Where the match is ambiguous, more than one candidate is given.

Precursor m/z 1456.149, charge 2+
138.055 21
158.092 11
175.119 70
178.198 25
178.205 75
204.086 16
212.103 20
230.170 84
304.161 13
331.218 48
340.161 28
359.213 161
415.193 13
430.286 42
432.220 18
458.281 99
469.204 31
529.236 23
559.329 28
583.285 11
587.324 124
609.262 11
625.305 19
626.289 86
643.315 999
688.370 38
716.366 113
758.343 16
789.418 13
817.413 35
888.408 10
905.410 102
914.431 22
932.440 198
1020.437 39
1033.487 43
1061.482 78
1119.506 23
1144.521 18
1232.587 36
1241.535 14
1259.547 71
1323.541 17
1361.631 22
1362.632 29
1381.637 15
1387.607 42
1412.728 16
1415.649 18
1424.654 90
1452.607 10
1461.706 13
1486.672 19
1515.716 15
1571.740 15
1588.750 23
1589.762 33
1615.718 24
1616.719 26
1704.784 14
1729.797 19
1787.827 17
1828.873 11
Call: (tmt)-EVEETDEM(ox)DQVELVDFDPNQER
Confidence in the match: confident
Chemical formula: C118[13C]4H188N29[15N]O50S
Explained intensity: 88%
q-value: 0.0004
Organism: Mus musculus
Stretches of unproven order: M8-D9, Q10-V11, P18-N19
Fragment ions: y1-NH3 (158.092), y1 (175.119), int(PN) (212.103), whole tag (230.170), y2 (304.161), a1 (331.218), int(PNQ) (340.161), b1 (359.213), y3-NH3 (415.193), a2 (430.286), y3 (432.220), b2 (458.281), int(PNQE) (469.204), y4-NH3 (529.236), a3 (559.329), b3 (587.324), y5-H2O (625.305), y5-NH3 (626.289), y5 (643.315), a4 (688.370), b4 (716.366), y6 (758.343), a5 (789.418), b5 (817.413), y7 (905.410), b6-H2O (914.431), b6 (932.440), y8 (1020.437), a7 (1033.487), b7 (1061.482), y9 (1119.506), b8-CH4SO (1144.521), y10 (1232.587), b9-CH4SO (1259.547), b9 (1323.541), y11 (1361.631), y11 isotope (1362.632), b10-CH4SO (1387.607), b11-CH4SO (1486.672), y13-NH3 (1571.740), y13 (1588.750), y13 isotope (1589.762), b12-CH4SO (1615.718), b12-CH4SO isotope (1616.719)

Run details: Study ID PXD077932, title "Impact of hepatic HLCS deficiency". organism=Mus musculus. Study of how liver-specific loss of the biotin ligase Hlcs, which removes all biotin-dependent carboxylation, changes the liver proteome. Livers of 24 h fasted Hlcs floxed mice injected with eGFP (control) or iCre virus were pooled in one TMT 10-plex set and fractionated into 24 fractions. Recorded for this sample: run type: fraction series; material: liver; genotype: Hlcs floxed; time: 24 h fasted; tmt mix: eGFP-injected control and iCre-injected Hlcs liver knockout; fraction: 19. The sample was digested using trypsin. Data were collected with HCD fragmentation on Orbitrap Fusion Lumos.